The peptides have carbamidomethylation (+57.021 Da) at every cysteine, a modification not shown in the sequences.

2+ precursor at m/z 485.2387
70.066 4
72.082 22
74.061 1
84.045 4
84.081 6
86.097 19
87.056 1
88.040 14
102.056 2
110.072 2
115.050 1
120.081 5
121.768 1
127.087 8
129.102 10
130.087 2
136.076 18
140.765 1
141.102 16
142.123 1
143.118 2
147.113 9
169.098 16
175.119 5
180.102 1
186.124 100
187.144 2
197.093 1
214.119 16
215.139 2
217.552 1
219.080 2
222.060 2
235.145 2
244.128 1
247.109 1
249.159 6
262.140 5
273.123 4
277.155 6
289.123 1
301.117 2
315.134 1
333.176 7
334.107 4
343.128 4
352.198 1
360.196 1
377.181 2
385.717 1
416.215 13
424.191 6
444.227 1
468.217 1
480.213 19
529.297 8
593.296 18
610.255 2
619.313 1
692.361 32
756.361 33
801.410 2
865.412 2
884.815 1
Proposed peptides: {"NVYIM(ox)ADK": "99%"}
Mods: oxidation on M5; Elemental formula: C42H68N10O14S; Matched intensity: 78%; Cleavages seen: 6 of 7; From protein: Green fluorescent protein (GFP, P42212); Species: Aequorea victoria; Neutral mass: 968.463 Da; Order not shown by the fragments: N1-V2
Peak identities: 147.113 [y1], 262.140 [y2], 333.176 [y3], 480.213 [y4], 593.296 [y5], 756.361 [y6], 214.119 [b2], 377.181 [b3], 129.102 [y1-H2O], 130.087 [y1-NH3], 244.128 [y2-H2O], 416.215 [y4-CH4SO], 529.297 [y5-CH4SO], 692.361 [y6-CH4SO], 197.093 [b2-NH3], 87.056 [a1], 186.124 [a2], 219.080 [internal M(ox)A], 249.159 [internal YI-CO], 277.155 [internal YI], 334.107 [internal M(ox)AD], 424.191 [internal YIM(ox)], 72.082 [immonium V], 84.081 [immonium K-NH3], 86.097 [immonium L/I], 88.040 [immonium D], 136.076 [immonium Y]

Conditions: Species sampled: Verticillium dahliae JR2. Conditions of this sample: strain: JR2; material: mycelium; medium: potato dextrose medium; time: 72 h growth; extract: GFP-Trap affinity pull-down. Proteins were digested with trypsin. Acquisition was done on Q Exactive HF. Multiply charged fragments may be listed at their singly charged m/z, since the data were charge-deconvoluted.